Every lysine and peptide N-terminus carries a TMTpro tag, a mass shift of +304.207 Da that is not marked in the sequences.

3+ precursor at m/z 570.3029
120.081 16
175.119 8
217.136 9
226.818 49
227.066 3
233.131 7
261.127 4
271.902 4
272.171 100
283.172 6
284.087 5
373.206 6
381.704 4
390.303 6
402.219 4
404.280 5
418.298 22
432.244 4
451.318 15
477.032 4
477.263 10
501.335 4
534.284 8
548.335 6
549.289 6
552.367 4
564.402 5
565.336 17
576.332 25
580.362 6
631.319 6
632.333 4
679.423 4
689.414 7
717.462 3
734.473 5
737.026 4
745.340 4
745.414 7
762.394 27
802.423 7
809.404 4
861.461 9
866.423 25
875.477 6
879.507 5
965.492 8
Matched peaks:
175.119,y1
272.171,y2
631.319,y5
418.298,b1
565.336,b2
809.404,b4
866.423,b5
965.492,b6
501.335,b2-CH4SO
802.423,b5-CH4SO
390.303,a1
Interpretation: LM(+15.99)EDGVLMIDPR
Est. probability: 99%
Elemental formula: C67[13C]7H126N16[15N]2O23S2
Cleavages seen: 8 of 11
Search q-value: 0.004
Source protein: Bifunctional protein GlmU (glmU, Q6MHV9)
Neutral mass: 1707.887 Da
Order not fixed by the main ion series: E3-D4, M8-D10

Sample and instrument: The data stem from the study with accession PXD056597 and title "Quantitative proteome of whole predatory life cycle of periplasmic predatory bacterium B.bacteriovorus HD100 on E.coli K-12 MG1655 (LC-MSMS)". Source species: Bdellovibrio bacteriovorus HD100. Recorded for this sample: strain: HD100 and K-12 MG1655; material: cell pellet; genotype: wild type; medium: Ca/HEPES buffer. Digestion of the proteins employed trypsin. Acquisition instrument: Orbitrap Fusion Lumos.